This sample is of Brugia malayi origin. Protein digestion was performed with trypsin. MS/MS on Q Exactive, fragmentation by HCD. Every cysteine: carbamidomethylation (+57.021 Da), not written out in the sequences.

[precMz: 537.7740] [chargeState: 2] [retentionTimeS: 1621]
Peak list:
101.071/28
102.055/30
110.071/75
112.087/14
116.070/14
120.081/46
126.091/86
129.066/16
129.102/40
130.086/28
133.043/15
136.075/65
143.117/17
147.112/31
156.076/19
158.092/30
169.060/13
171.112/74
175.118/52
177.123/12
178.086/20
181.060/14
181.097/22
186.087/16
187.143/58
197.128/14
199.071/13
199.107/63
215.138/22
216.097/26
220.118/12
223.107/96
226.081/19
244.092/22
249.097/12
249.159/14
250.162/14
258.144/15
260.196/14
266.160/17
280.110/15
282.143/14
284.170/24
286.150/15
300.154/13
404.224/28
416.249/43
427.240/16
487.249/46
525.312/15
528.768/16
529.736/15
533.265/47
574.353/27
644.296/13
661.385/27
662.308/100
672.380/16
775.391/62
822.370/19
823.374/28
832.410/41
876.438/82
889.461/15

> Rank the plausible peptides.
TPTIEETQR, 99%

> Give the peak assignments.
  101.071 Q immonium
  102.055 E immonium
  112.087 R-17 immonium
  158.092 y1-17
  171.112 a2
  175.118 y1
  181.097 b2-18
  199.107 b2
  282.143 b3-18
  286.150 y2-17
  300.154 b3
  404.224 y3
  487.249 y8^2+
  528.768 p-18^2+
  533.265 y4
  644.296 y5-18
  662.308 y5
  775.391 y6
  876.438 y7

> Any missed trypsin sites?
It has none.

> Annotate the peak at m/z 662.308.
m/z 662.308 is y5: the last 5 residues (EETQR), charge 1+.

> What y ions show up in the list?
y1, y3, y4, y5, y6, y7 and y8.

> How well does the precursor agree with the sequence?
m/z calculated: 537.7749. Resulting error: -1.7 ppm.